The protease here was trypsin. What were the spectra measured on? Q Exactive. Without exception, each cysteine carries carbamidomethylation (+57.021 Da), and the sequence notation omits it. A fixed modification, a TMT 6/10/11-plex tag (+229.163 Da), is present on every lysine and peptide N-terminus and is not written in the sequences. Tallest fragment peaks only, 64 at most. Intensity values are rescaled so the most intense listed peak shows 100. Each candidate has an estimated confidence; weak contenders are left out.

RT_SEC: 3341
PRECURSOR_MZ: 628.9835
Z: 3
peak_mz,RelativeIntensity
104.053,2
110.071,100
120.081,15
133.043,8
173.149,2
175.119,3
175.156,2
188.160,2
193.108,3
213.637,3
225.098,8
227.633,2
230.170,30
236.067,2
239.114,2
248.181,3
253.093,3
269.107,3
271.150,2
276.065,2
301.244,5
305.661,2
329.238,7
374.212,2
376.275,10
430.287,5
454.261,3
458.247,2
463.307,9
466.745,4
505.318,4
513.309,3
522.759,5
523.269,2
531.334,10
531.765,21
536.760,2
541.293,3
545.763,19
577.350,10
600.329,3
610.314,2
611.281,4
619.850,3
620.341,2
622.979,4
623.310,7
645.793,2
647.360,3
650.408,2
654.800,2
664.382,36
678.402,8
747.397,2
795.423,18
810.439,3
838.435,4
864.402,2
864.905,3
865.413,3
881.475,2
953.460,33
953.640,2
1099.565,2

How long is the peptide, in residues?
12 amino acid residues.

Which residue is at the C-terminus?
Lysine, K.

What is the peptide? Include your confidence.
VTTFCDHMSNSK
Confidence: 99%

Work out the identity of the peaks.
376.28 -> y1, 463.31 -> y2, 577.35 -> y3, 664.38 -> y4, 795.42 -> y5, 466.75 -> y6^2, 329.24 -> b1, 430.29 -> b2, 531.33 -> b3, 678.40 -> b4, 838.44 -> b5, 953.46 -> b6, 545.76 -> b7^2, 611.28 -> b8^2, 654.80 -> b9^2, 647.36 -> y4-17, 536.76 -> b7-18^2, 645.79 -> b9-18^2, 301.24 -> a1, 650.41 -> a4, 810.44 -> a5, 622.98 -> parent-18^3, 623.31 -> parent-17^3, 225.10 -> int. DH-28, 253.09 -> int. DH, 269.11 -> int. HM, 276.07 -> int. CD, 104.05 -> M immonium, 110.07 -> H immonium, 120.08 -> F immonium, 133.04 -> C(cam) immonium, 230.17 -> tag ion

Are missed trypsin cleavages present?
None.

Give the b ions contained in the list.
b1, b2, b3, b4, b5, b6, b7, b8 and b9.